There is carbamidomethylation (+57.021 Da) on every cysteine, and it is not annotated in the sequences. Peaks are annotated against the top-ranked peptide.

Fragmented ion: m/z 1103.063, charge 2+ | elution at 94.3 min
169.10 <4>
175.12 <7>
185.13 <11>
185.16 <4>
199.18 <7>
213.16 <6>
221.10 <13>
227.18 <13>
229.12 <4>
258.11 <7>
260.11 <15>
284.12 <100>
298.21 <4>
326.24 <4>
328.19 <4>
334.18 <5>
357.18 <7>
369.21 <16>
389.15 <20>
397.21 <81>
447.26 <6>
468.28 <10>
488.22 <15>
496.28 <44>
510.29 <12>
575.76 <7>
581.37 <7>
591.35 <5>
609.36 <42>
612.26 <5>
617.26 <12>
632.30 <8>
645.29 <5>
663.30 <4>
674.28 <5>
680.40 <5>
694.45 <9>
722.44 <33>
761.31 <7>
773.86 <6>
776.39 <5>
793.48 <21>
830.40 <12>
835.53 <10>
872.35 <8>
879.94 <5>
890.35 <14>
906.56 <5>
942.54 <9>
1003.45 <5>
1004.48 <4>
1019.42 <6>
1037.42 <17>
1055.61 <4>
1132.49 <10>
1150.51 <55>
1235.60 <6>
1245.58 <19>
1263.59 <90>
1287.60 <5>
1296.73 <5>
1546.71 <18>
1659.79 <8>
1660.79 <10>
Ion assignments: y(2) at 221.10, b(2) at 260.11, int PAD at 284.12, int LLA at 298.21, int LVL at 326.24, int DLV at 328.19, y(3) at 334.18, int QEV at 357.18, b(3) at 389.15, int LPAD at 397.21, y(4) at 447.26, b(4) at 488.22, int PADLV at 496.28, int PADLVL at 609.36, b(5) at 617.26, b(6) at 674.28, b(7) at 761.31, b(8)-H2O at 872.35, b(8) at 890.35, y(9) at 942.54, b(9)-H2O at 1019.42, b(9) at 1037.42, y(10) at 1055.61, b(10)-H2O at 1132.49, b(10) at 1150.51, a(11) at 1235.60, b(11)-H2O at 1245.58, b(11) at 1263.59, b(14) at 1546.71, b(15) at 1659.79, b(15) isotope at 1660.79
Best candidate: MQEVEGSEFILPADLVLLAM
Estimated probability: 0.99
Mods: none
Elemental formula: C99H161N21O31S2
Monoisotopic mass: 2204.1109 Da
Share of listed intensity explained: 71%
Precursor neutral mass: 2204.111 Da
Termini: one end was not made by the enzyme

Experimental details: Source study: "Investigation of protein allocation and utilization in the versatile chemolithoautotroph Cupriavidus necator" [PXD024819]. The material is from Cupriavidus necator H16. Conditions of this sample: strain: H16 (DSM 428); genome: GCA_000009285.2; material: whole cells; setting: chemostat steady state; medium: minimal medium, ammonium limitation (fructose carbon source); dilution rate: 0.25 per hour. Protease used: trypsin. Mass spectrometer: Q Exactive HF. Fragmentation method: HCD.